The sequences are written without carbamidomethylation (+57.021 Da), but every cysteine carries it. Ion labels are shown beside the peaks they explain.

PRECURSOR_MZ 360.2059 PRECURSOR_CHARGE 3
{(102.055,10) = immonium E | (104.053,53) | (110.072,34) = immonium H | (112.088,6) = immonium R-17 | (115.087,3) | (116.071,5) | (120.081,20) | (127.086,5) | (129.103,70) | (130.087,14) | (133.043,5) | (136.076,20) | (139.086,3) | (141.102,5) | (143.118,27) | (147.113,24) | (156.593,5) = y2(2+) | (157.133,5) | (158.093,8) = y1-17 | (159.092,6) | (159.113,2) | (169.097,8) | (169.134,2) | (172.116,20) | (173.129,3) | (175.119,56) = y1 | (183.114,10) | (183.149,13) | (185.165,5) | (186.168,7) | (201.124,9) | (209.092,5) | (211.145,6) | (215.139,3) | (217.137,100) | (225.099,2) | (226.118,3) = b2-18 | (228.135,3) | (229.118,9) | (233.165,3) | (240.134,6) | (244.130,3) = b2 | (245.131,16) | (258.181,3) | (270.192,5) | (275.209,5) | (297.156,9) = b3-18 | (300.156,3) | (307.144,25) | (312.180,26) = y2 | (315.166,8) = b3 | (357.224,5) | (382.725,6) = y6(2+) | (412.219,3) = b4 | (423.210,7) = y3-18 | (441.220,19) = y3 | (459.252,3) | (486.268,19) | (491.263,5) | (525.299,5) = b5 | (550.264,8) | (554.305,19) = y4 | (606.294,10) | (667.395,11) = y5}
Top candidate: DKAPLLEHR (0.99)
Chemical formula: C47H79N15O14
Theoretical neutral mass: 1077.5931 Da
Precursor error: +2.6 ppm
Intensity explained: 29%
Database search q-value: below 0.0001
Protein match: General negative regulator of transcription subunit (NCU03855, V5IKZ2)
Location: 72-80
Precursor neutral mass: 1077.596 Da
Order taken from the database: D1-K2

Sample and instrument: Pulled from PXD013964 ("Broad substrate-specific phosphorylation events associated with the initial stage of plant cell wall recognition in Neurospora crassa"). Sample organism: Neurospora crassa. The sample: strain: FGSC 2489; genotype: wild type; medium: Vogel's salts, pre-grown on 2% sucrose; treatment: D-galacturonic acid + L-rhamnose; dose: 1 mM each; time: 2 minute. Protease: trypsin. Data were collected on Q Exactive.